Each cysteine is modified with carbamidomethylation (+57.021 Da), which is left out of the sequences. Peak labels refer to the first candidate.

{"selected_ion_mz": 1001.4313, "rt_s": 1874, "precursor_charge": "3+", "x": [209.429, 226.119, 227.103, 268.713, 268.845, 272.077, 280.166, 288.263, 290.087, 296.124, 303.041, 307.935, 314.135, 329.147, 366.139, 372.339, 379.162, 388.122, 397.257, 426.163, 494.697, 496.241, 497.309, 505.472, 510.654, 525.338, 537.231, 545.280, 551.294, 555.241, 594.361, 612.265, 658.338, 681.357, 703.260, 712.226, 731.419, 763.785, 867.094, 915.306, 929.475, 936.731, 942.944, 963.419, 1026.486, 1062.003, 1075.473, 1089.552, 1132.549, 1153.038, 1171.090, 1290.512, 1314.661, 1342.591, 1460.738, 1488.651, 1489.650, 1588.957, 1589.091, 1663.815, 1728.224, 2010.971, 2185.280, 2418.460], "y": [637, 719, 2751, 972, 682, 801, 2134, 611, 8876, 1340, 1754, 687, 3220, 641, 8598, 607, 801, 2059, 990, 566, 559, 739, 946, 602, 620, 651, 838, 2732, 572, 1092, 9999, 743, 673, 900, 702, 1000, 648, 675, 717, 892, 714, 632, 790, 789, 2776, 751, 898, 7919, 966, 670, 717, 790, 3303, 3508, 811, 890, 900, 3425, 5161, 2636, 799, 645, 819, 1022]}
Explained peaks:
mz,ion
497.309,y(5)
594.361,y(6)
731.419,y(7)
1089.552,y(10)
545.280,y(10)^2
1314.661,y(12)
1075.473,y(21)^2
1026.486,y(21)-H3PO4^2
1062.003,y(22)-H3PO4^2
280.166,b(3)-H3PO4
496.241,b(5)-H3PO4
296.124,internal PES-H2O
314.135,internal PES
329.147,internal SGPS
Possible peptides:
#1 S[+79.9663]LPESTSAPASGPSDGS[+79.9663]PQPCTHPPGPVK	low
#2 S[+79.9663]LPESTSAPASGPS[+79.9663]DGSPQPCTHPPGPVK	very low
#3 S[+79.9663]LPESTSAPAS[+79.9663]GPSDGSPQPCTHPPGPVK	very low
#4 SLPES[+79.9663]TSAPASGPSDGS[+79.9663]PQPCTHPPGPVK	very low
Too few site-determining ions to place the modification firmly.
Neutral mass: 3001.272 Da

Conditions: Source organism: Homo sapiens. Sample conditions: strain: U2OS expressing HA-RelA; material: HA-RelA immunoprecipitate from cell lysate; genotype: stable HA-RelA expression; extract: TiO2 phosphopeptide enrichment; medium: DMEM with 10% fetal bovine serum. Digest: trypsin. For these measurements the instrument was Q Exactive HF and fragmentation was done by CID.